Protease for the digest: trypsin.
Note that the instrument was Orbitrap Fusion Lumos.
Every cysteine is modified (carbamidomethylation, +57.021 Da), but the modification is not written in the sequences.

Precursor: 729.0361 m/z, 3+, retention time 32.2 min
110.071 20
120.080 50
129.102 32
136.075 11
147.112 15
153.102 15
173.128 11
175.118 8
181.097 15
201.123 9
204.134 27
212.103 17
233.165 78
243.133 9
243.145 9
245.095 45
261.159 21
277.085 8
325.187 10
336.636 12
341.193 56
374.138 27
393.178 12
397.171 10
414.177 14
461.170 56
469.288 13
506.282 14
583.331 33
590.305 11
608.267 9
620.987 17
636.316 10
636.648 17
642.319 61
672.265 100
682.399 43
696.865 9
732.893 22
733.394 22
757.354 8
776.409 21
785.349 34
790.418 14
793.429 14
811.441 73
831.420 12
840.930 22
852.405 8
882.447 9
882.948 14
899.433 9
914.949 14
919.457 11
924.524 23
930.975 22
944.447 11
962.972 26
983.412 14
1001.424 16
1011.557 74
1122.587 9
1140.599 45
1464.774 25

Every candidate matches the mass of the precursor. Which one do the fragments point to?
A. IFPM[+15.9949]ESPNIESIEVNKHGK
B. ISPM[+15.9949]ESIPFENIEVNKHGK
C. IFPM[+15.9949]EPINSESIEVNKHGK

A - IFPM[+15.9949]ESPNIESIEVNKHGK.

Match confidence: 0.99
Peak identities: 110.07 (immonium H), 120.08 (immonium F), 129.10 (y1-H2O), 147.11 (y1), 173.13 (internal SI-CO), 201.12 (internal SI), 204.13 (y2), 212.10 (internal PN), 233.17 (a2), 243.13 (internal IE), 243.15 (internal NK), 245.10 (internal PM[+15.9949]), 261.16 (b2), 277.09 (internal M[+15.9949]E), 325.19 (internal PNI), 341.19 (y3), 374.14 (internal PM[+15.9949]E), 461.17 (internal PM[+15.9949]ES), 469.29 (y4), 506.28 (y9^2), 583.33 (y5), 642.32 (y17^3), 672.27 (internal PM[+15.9949]ESPN), 682.40 (y6), 732.89 (y13^2), 733.39 (y13^2 13C), 776.41 (y14^2), 793.43 (y7-H2O), 811.44 (y7), 840.93 (y15^2), 924.52 (y8), 930.98 (y17-CH4SO^2), 962.97 (y17^2), 1011.56 (y9), 1122.59 (y10-H2O), 1140.60 (y10), 1464.77 (y13)